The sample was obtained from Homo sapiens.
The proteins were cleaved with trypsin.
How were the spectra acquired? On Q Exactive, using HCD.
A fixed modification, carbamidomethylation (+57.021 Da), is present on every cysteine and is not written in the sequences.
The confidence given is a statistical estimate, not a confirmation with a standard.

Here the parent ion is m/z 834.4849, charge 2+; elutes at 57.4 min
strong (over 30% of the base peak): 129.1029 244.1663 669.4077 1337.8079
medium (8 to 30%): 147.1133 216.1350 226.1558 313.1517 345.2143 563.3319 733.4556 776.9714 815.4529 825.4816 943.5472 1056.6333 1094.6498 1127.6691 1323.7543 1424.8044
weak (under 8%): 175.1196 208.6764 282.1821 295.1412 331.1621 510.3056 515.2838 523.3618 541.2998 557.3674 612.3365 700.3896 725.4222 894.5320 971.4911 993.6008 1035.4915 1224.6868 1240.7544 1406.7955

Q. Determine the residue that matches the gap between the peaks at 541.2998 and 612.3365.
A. The difference is 71.0367, which corresponds to alanine (A), residue mass 71.0371.

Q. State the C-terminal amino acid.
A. It is lysine (K).

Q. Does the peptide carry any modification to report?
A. No, none.

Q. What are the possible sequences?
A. DSKPIALKEEIVTPK - near certain, 99%

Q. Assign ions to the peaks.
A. 129.1029 = y1-H2O+, 244.1663 = y2+, 1337.8079 = y12+, 669.4077 = y12++, 345.2143 = y3+, 1424.8044 = b13+, 776.9714 = y14++, 1127.6691 = y10+, 313.1517 = b3-H2O+, 825.4816 = p-H2O++, 943.5472 = y8+, 1056.6333 = y9+, 226.1558 = y2-H2O+, 147.1133 = y1+, 815.4529 = y7+, 733.4556 = y13++, 216.1350 = SK internal, 1323.7543 = b12+, 725.4222 = b7+, 282.1821 = PIA internal, 1224.6868 = b11+, 331.1621 = b3+, 1240.7544 = y11+, 612.3365 = b6+, 1406.7955 = b13-H2O+, 557.3674 = y5+, 523.3618 = PIALK internal, 541.2998 = b5+

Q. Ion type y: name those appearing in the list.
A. y1, y2, y3, y5, y7, y8, y9, y10, y11, y12, y13 and y14.

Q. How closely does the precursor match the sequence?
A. m/z calculated: 834.4825. Resulting error: +2.8 ppm.